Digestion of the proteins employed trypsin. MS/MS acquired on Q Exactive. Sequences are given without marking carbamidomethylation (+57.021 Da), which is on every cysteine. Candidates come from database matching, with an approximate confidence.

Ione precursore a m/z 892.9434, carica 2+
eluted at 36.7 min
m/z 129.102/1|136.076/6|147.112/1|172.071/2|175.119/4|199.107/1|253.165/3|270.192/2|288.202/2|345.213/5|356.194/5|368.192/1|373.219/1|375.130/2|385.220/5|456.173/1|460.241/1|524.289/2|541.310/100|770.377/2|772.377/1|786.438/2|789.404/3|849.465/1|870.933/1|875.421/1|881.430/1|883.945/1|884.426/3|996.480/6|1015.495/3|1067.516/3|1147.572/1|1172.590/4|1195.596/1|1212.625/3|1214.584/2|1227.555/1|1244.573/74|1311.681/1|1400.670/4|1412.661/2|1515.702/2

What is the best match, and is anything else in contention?
* LRDWFAPENDPAPTR, 0.99

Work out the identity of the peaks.
175.119 y1
373.219 y3
541.310 y5
770.377 y7
996.480 y9
1067.516 y10
1214.584 y11
1400.670 y12
1515.702 y13
270.192 b2
385.220 b3
789.404 b6
1015.495 b8
1244.573 b10
1412.661 b12
356.194 y3-NH3
524.289 y5-NH3
253.165 b2-NH3
368.192 b3-NH3
772.377 b6-NH3
1227.555 b10-NH3
883.945 parent-H2O(2+)
884.426 parent-NH3(2+)
199.107 PT internal
456.173 PEND internal